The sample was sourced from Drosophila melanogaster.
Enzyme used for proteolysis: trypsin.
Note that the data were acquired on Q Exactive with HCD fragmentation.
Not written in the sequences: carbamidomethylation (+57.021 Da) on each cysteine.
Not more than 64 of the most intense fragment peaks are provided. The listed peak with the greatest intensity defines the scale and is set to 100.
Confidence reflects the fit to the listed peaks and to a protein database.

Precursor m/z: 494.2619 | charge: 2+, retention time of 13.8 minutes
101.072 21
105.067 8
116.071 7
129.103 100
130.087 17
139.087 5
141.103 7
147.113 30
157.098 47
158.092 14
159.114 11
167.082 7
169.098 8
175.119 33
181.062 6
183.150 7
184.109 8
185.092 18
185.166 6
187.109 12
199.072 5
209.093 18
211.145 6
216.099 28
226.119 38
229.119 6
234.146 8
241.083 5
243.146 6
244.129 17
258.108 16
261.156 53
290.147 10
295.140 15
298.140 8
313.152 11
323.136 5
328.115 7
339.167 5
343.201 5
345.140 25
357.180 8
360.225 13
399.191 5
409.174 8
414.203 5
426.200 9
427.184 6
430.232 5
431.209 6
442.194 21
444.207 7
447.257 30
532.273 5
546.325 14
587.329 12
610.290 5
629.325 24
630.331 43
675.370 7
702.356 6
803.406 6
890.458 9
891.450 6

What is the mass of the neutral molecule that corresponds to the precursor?
986.509 Da = 2 × (m/z − 1.00728).

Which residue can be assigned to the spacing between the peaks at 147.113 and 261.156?
Between the peaks lies a gap of 114.043, matching asparagine (N), for which the residue mass is 114.043.

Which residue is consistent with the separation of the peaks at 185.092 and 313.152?
Subtraction gives 128.060, which matches the residue mass of glutamine (Q) (128.059).

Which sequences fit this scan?
1. PSQEVSVNK	fairly high

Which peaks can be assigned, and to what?
101.072: imm. Q, 129.103: y1-H2O, 130.087: y1-NH3, 147.113: y1, 157.098: a2, 167.082: b2-H2O, 185.092: b2, 243.146: y2-H2O, 244.129: y2-NH3, 261.156: y2, 295.140: b3-H2O, 313.152: b3, 339.167: internal-QEV-H2O, 343.201: y3-NH3, 345.140: internal-SQE, 357.180: internal-QEV, 360.225: y3, 430.232: y4-NH3, 442.194: b4, 444.207: internal-SQEV, 447.257: y4, 546.325: y5, 610.290: b6-H2O, 675.370: y6, 890.458: y8

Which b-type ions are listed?
b2, b3 and b4.

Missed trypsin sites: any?
There are none.

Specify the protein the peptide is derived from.
26S proteasome non-ATPase regulatory subunit 7 (Rpn8, P26270), residues 2 to 10.

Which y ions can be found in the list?
y1, y2, y3, y4, y5, y6 and y8.